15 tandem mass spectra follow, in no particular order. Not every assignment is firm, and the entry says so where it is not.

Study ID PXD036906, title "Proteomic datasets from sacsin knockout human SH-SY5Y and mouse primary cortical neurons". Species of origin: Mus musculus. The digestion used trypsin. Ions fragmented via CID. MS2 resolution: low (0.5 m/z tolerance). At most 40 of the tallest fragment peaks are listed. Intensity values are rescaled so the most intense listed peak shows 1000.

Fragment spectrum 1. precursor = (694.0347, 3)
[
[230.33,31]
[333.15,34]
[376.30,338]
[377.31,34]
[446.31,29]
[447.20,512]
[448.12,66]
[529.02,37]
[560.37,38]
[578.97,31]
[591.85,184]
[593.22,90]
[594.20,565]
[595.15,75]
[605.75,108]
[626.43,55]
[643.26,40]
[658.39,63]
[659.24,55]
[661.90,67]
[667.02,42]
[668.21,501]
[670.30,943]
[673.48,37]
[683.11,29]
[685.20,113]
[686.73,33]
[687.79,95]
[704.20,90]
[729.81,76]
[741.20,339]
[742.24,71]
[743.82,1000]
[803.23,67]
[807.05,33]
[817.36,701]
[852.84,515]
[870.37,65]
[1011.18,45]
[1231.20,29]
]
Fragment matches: y1 at 376.30; y2 at 447.20; y4 at 741.20; y5 at 870.37; b4^2 at 333.15; b9^2 at 605.75; b10^2 at 670.30; b11^2 at 743.82; b12^2 at 817.36; b13^2 at 852.84; y3 or y8^2 at 594.20; precursor-18^3 at 687.79; y1 13C at 377.31; y2 13C at 448.12; y4 13C at 742.24
Assignment: (+229.16)-AHQVVED(-18.01)GYEFFAK(+229.16)
How sure: 0.60
Other candidates: (+229.16)-AHQVVE(-18.01)DGYEFFAK(+229.16) (0.25)
Positional isomers that this scan does not fully resolve.

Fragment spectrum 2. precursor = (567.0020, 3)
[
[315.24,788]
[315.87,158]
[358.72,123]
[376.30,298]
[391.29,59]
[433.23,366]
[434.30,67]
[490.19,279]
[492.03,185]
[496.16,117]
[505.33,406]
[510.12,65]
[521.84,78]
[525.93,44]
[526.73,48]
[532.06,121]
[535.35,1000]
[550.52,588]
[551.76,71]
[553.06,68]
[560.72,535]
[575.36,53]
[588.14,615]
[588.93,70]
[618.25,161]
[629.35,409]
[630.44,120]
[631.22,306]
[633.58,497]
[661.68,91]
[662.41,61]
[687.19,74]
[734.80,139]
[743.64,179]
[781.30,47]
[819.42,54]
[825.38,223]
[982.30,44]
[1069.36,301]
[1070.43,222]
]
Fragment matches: y1 at 376.30; y2 at 433.23; y3 at 532.06; y4 at 629.35; y4^2 at 315.24; y5^2 at 358.72; b2 at 490.19; b5 at 819.42; b6 at 982.30; b6^2 at 492.03; b7 at 1069.36; b7^2 at 535.35; b9^2 at 633.58; y7-17^2 or y7-18^2 at 496.16; y10^2 or b10^2 at 661.68; precursor-18^3 at 560.72; y2 13C at 434.30; y4 13C at 630.44; b7 13C at 1070.43
Assignment: (+229.16)-FLSLEYSPVGK(+229.16) at M+1
How sure: 0.99
Other candidates: none in contention
Explained intensity: 62%

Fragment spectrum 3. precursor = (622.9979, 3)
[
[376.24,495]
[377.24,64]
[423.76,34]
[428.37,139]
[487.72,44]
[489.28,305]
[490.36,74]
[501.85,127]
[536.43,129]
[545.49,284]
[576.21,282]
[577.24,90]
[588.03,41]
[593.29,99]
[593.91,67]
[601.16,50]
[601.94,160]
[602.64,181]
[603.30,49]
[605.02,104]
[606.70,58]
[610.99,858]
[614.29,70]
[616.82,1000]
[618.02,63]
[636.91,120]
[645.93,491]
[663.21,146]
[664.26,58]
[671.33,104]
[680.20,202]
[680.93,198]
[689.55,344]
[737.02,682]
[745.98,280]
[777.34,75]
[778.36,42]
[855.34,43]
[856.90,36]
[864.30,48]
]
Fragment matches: y1 at 376.24; y2 at 489.28; y3 at 576.21; y4 at 663.21; y5 at 777.34; y6 at 864.30; y9^2 at 614.29; b6 at 855.34; b6^2 at 428.37; b7^2 at 501.85; b8^2 at 545.49; b9^2 at 602.64; b10^2 at 645.93; b11^2 at 689.55; b12^2 at 745.98; b8-18^2 at 536.43; b9-18^2 at 593.29; b10-18^2 at 636.91; b11-18^2 at 680.20; b12-18^2 at 737.02; precursor-18^3 at 616.82; y1 13C at 377.24; y2 13C at 490.36; y3 13C at 577.24; y4 13C at 664.26; y5 13C at 778.36
Assignment: (+229.16)-HNTGTDFSNSSIK(+229.16) at M+1
How sure: 0.99
Other candidates: none in contention
Explained intensity: 76%

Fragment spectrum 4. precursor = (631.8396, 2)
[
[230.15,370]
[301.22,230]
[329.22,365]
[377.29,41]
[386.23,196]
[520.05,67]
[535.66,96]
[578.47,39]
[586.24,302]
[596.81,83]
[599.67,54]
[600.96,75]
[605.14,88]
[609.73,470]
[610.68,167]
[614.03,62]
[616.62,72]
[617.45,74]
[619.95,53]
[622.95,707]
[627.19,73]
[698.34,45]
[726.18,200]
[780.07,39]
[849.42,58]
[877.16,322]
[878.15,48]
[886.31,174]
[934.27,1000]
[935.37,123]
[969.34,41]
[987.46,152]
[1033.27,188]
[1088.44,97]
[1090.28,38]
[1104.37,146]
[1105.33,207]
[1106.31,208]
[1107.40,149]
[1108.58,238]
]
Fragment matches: y3 at 377.29; y7 at 780.07; y8 at 877.16; y9 at 934.27; b1 at 329.22; b2 at 386.23; b5 at 627.19; b6 at 726.18; b7 at 886.31; b8 at 987.46; b9 at 1088.44; y4-17 at 520.05; b8-18 at 969.34; a1 at 301.22; a6 at 698.34; precursor-18^2 at 622.95; y8 13C at 878.15; y9 13C at 935.37
Assignment: (+229.16)-VGPGSVC(+57.02)TTR
How sure: 0.99
Other candidates: none in contention
Explained intensity: 55%

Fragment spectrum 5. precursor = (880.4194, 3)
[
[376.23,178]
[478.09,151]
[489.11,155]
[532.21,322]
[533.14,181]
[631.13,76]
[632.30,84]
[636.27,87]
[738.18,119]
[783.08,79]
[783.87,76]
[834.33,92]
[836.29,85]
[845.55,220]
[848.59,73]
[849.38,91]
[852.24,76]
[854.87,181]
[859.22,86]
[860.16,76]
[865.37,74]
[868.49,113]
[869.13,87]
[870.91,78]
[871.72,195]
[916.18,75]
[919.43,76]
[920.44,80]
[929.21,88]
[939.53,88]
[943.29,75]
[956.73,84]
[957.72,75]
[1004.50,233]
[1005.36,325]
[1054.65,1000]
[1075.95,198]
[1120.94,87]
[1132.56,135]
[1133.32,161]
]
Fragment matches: y1 at 376.23; y2 at 489.11; y3 at 636.27; y5 at 943.29; y15^2 at 1004.50; b2 at 478.09; b4 at 632.30; b14^2 at 848.59; b17^2 at 1075.95; b18^2 at 1132.56; y14^2 or b15^2 at 929.21
Assignment: (+229.16)-M(+15.99)TPGC(+47.98)EAEAEAEALC(+57.02)FFIK(+229.16)
How sure: 0.25
Other candidates: (+229.16)-MTP(+15.99)GC(+47.98)EAEAEAEALC(+57.02)FFIK(+229.16) (0.10)
Positional isomers that this scan does not fully resolve.

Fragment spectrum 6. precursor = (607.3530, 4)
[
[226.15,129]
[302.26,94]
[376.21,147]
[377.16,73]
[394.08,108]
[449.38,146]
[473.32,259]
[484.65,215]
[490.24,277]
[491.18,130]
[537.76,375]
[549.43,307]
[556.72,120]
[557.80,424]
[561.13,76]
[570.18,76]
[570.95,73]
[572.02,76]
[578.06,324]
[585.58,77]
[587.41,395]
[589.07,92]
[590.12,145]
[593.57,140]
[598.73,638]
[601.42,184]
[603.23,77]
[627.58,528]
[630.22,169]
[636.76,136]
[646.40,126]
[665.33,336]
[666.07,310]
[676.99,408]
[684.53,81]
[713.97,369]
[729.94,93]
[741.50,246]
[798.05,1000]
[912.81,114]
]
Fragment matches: y1 at 376.21; y2 at 490.24; y3 at 603.23; y3^2 at 302.26; y8^2 at 537.76; y9^2 at 587.41; y10^2 at 636.76; y11^2 at 665.33; y12^2 at 729.94; b7^2 at 449.38; b9^2 at 549.43; b10^2 at 578.06; b11^2 at 627.58; b12^2 at 676.99; b17^2 at 912.81; y7^2 or y2-17 at 473.32; b5 or b13^2 at 741.50
Assignment: (+229.16)-ADLVIVGAEGVVEN(+0.98)GGIINK(+229.16)
How sure: 0.95
Other candidates: none in contention
Explained intensity: 47%

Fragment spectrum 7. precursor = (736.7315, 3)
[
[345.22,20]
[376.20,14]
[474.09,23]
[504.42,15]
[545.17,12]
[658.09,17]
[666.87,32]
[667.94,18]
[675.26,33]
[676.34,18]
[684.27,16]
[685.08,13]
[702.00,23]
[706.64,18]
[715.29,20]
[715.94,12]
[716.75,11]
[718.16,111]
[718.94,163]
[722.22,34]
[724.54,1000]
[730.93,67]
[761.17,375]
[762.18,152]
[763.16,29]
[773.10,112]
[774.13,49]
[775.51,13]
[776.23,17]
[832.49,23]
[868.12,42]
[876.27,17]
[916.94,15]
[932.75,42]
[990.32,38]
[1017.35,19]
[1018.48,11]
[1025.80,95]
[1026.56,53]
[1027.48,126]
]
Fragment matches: y4 at 761.17; y8^2 at 718.16; y10^2 at 832.49; y11^2 at 868.12; y12^2 at 932.75; b2 at 474.09; b8^2 at 666.87; b9^2 at 724.54; b5 or b10^2 at 773.10; y4 13C at 762.18
Assignment: (+229.16)-DEALDTTK(+229.16)DPC(+57.02)QK(+229.16)
How sure: 0.99
Other candidates: none in contention
Explained intensity: 66%

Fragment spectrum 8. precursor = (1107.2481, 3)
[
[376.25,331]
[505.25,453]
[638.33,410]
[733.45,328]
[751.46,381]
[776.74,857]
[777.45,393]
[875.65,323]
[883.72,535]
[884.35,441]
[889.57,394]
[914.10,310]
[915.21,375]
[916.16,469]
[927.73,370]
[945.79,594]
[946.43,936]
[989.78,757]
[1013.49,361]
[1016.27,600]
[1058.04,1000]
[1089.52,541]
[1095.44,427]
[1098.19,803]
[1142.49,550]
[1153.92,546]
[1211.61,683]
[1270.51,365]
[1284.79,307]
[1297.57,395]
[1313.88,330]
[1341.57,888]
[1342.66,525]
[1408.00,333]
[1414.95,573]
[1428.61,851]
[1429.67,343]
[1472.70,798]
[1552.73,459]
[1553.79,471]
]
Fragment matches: y1 at 376.25; y3 at 638.33; y4 at 751.46; y6 at 1013.49; y7 at 1142.49; y13^2 at 884.35; y14^2 at 927.73; b9^2 at 733.45; b10 at 1552.73; b12^2 at 889.57; b13^2 at 946.43; b14^2 at 989.78; b16^2 at 1089.52; b17^2 at 1153.92; b18^2 at 1211.61; b20^2 at 1341.57; b22^2 at 1472.70; b10 13C at 1553.79
Assignment: (+229.16)-AK(+229.16)PAC(+57.02)TTYNSPQLSAQ(+0.98)EDFLFDK(+229.16)
How sure: 0.40
Other candidates: (+229.16)-AK(+229.16)PAC(+57.02)TTYNSPQLSAQEDFLFDK(+229.16) at M+1 (0.35); (+229.16)-AK(+229.16)PAC(+57.02)TTYN(+0.98)SPQLSAQEDFLFDK(+229.16) (0.05)
Either deamidation, or the instrument picked a heavier isotope.

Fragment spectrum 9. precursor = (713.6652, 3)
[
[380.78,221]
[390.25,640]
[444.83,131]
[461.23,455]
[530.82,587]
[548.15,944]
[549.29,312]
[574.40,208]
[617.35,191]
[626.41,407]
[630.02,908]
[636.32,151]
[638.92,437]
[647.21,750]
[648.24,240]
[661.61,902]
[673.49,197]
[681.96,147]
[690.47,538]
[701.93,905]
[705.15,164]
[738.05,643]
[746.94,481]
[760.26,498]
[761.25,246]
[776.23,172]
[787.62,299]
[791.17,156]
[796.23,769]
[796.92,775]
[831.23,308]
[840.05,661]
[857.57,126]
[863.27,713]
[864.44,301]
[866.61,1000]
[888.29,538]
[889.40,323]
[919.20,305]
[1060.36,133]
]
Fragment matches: y3 at 390.25; y4 at 461.23; y5 at 548.15; y7 at 776.23; y8 at 863.27; y12^2 at 626.41; y13^2 at 690.47; b4 at 760.26; b4^2 at 380.78; b5 at 888.29; b5^2 at 444.83; b7 at 1060.36; b8^2 at 574.40; b9^2 at 638.92; b12^2 at 796.23; b13^2 at 840.05; b15^2 at 919.20; y12-18^2 at 617.35; y6 or b3 at 647.21; y14^2 or b11^2 at 746.94; y5 13C at 549.29; b4 13C at 761.25; y8 13C at 864.44; b5 13C at 889.40
Assignment: (+229.16)-C(+57.02)QEIQN(+0.98)GSESEVSASQR
How sure: 0.80
Other candidates: (+229.16)-C(+57.02)Q(+0.98)EIQNGSESEVSASQR (0.05)
Positional isomers that this scan does not fully resolve.

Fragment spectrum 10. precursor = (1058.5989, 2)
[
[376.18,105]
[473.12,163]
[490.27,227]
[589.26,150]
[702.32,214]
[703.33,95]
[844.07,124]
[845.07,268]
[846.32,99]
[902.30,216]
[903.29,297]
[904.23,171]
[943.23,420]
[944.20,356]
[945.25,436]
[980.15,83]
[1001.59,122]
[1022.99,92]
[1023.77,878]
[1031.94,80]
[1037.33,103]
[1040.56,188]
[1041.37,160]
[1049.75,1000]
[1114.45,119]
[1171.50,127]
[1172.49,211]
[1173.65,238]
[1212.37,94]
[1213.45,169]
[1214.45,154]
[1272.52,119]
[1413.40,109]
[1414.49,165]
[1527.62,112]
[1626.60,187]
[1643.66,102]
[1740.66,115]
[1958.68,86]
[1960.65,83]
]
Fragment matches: y1 at 376.18; y2 at 490.27; y3 at 589.26; y4 at 702.32; y6 at 902.30; y7 at 1001.59; y9 at 1171.50; y12 at 1527.62; b2 at 473.12; b5 at 844.07; b6 at 943.23; b9 at 1212.37; y8-18 at 1040.56; y4 13C at 703.33
Assignment: (+229.16)-NENQEVIGVAELVNK(+229.16) at M+2
How sure: 0.90
Other candidates: (+229.16)-NEN(+0.98)QEVIGVAELVNK(+229.16) at M+1 (0.05)
Either deamidation, or the instrument picked a heavier isotope.
Explained intensity: 29%

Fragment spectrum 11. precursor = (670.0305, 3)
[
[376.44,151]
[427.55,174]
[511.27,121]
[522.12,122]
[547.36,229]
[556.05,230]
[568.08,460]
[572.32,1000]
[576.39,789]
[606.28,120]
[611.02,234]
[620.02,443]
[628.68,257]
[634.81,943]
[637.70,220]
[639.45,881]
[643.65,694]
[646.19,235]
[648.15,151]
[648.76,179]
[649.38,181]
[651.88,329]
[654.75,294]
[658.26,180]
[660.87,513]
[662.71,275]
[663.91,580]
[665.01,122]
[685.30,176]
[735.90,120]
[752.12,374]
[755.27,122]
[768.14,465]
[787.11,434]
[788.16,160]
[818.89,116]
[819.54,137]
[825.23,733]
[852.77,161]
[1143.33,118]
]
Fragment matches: y5 at 511.27; y6 at 568.08; y7 at 639.45; y8 at 752.12; y13^2 at 611.02; y14^2 at 646.19; y17^3 at 522.12; b10 at 1143.33; b10^2 at 572.32; b11^2 at 628.68; b12^2 at 685.30; b11-18^2 at 620.02; precursor-18^3 at 663.91
Assignment: (+229.16)-VDSAN(+0.98)ALANGLIAGGHAAR
How sure: 0.45
Other candidates: (+229.16)-VDSANALAN(+0.98)GLIAGGHAAR (0.40)
Positional isomers that this scan does not fully resolve.

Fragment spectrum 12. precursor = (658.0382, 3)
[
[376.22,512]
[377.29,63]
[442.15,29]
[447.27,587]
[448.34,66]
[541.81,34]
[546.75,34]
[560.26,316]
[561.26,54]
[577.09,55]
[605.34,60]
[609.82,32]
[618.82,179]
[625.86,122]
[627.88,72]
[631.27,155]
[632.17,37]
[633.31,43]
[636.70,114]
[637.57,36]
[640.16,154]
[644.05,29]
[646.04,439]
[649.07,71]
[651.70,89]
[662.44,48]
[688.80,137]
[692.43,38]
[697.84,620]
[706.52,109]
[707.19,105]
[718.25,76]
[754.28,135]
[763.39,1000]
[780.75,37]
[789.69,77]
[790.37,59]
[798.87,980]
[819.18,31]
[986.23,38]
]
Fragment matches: y1 at 376.22; y2 at 447.27; y3 at 560.26; y4 at 631.27; y5 at 718.25; y9^2 at 546.75; b2 at 442.15; b4 at 692.43; b10^2 at 627.88; b12^2 at 706.52; b13^2 at 763.39; b14^2 at 798.87; b10-18^2 at 618.82; b12-18^2 at 697.84; b13-18^2 at 754.28; y1 13C at 377.29; y2 13C at 448.34; y3 13C at 561.26; y4 13C at 632.17
Assignment: (+229.16)-LVSYSTN(+0.98)GTTSALAK(+229.16)
How sure: 0.90
Other candidates: none in contention
Explained intensity: 74%

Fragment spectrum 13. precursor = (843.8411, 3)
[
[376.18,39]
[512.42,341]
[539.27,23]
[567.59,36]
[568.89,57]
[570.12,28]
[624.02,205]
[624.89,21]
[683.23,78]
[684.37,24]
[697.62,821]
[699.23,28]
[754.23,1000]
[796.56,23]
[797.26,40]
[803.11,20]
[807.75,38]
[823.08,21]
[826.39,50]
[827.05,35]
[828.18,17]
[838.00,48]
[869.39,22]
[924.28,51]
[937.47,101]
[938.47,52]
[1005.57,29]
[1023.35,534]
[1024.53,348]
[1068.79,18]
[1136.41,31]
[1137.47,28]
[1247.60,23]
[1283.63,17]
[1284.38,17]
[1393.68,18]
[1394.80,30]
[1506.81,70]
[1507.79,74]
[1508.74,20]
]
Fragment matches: y1 at 376.18; y2 at 539.27; y4 at 683.23; y5 at 754.23; y6 at 869.39; y8 at 1023.35; y8^2 at 512.42; y9 at 1136.41; y9^2 at 568.89; y10 at 1283.63; y11^2 at 699.23; y13^2 at 797.26; b7 at 937.47; b10^2 at 624.02; b11 at 1393.68; b11^2 at 697.62; b12 at 1506.81; y4 13C at 684.37; b7 13C at 938.47; y8 13C at 1024.53; y9 13C at 1137.47; b12 13C at 1507.79
Assignment: (+229.16)-ILPLTGIPVLFLPGN(+0.98)AGSYK(+229.16)
How sure: 0.95
Other candidates: none in contention
Explained intensity: 88%

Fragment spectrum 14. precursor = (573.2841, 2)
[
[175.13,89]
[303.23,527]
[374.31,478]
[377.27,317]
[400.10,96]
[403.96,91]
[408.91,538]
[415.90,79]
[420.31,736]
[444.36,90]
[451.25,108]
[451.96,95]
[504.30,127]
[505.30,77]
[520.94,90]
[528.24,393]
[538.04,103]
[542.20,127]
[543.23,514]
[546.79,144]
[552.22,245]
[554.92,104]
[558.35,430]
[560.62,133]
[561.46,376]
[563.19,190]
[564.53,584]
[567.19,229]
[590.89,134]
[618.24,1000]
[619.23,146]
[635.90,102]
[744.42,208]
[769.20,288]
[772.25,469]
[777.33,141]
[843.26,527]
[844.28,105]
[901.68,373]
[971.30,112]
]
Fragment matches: y1 at 175.13; y2 at 303.23; y3 at 374.31; y5 at 618.24; y6 at 769.20; b1 at 377.27; b2 at 528.24; b4 at 772.25; b5 at 843.26; b6 at 971.30; y4-17 at 504.30; precursor-18^2 at 564.53; y5 13C at 619.23; b5 13C at 844.28
Assignment: (+229.16)-FC(+47.98)PFAQR
How sure: 0.90
Other candidates: none in contention
Explained intensity: 48%

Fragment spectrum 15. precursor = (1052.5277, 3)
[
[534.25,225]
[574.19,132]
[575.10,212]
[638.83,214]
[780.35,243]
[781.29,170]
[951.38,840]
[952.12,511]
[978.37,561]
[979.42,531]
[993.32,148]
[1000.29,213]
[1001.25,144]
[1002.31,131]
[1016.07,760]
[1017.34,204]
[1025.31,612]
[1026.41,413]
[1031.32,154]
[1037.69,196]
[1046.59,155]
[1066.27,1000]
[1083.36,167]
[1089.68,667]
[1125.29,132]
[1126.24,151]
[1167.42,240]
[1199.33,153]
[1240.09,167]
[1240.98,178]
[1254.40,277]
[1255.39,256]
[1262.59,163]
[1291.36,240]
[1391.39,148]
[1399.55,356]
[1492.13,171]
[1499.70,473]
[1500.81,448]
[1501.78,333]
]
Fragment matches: y3 at 534.25; y5 at 780.35; y7 at 978.37; y17^2 at 1066.27; y19^2 at 1167.42; y20^2 at 1240.98; y21^2 at 1291.36; y23^2 at 1399.55; b3 at 575.10; b7 at 1025.31; b9 at 1199.33; b15^2 at 951.38; b16^2 at 1016.07; b17^2 at 1089.68; precursor-18^3 at 1046.59; b7 13C at 1026.41
Assignment: (+229.16)-ESETFSDSSPIEIIDEFPTFVSAK(+229.16) and a sodium ion in place of a proton (+21.982 Da), position not fixed by the fragments
How sure: 0.90
Other candidates: none in contention